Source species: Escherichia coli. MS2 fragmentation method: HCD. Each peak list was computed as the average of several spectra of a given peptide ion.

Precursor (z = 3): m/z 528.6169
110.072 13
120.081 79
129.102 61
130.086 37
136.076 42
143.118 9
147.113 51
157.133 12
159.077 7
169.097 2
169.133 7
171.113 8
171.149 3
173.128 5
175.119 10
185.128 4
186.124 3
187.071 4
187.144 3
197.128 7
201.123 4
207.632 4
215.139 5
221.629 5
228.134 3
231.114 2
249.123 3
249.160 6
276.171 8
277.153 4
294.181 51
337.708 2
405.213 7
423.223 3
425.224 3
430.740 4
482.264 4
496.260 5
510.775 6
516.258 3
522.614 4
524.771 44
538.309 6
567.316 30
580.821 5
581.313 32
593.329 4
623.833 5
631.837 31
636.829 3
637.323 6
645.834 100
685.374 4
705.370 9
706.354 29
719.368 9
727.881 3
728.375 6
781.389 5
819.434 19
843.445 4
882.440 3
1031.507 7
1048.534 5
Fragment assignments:
* 147.11 = y(1) +K
* 294.18 = y(2) +F
* 423.22 = y(3) +E
* 593.33 = y(5) +GI
* 781.39 = y(7) +GM
* 882.44 = y(8) +T
* 221.63 = b(3)++ +RRE
* 430.74 = b(7)++
* 496.26 = b(8)++ +M
* 1048.53 = b(9) +G
* 524.77 = b(9)++
* 581.31 = b(10)++ +I
* 645.83 = b(11)++ +E
* 719.37 = b(12)++ +F
* 129.10 = y(1)-H2O
* 130.09 = y(1)-NH3
* 276.17 = y(2)-H2O
* 277.15 = y(2)-NH3
* 405.21 = y(3)-H2O
* 706.35 = y(6)-H2O
* 705.37 = y(12)-H2O++
* 425.22 = b(3)-NH3
* 538.31 = b(4)-NH3
* 685.37 = b(5)-NH3
* 843.45 = b(7)-NH3
* 1031.51 = b(9)-NH3
* 516.26 = b(9)-NH3++
* 636.83 = b(11)-H2O++
* 637.32 = b(11)-NH3++
* 522.61 = parent-H2O+++
* 143.12 = int(GI-CO)
* 159.08 = int(TG)
* 171.11 = int(GI)
* 231.11 = int(FT-H2O)
* 249.12 = int(FT)
* 120.08 = immonium F
Candidate peptides: {"RREIFTGMGIEFK": "near certain"}
Modified residues: none
Formula: C71H114N20O19S
Monoisotopic mass: 1582.8290 Da
Matched intensity: 72%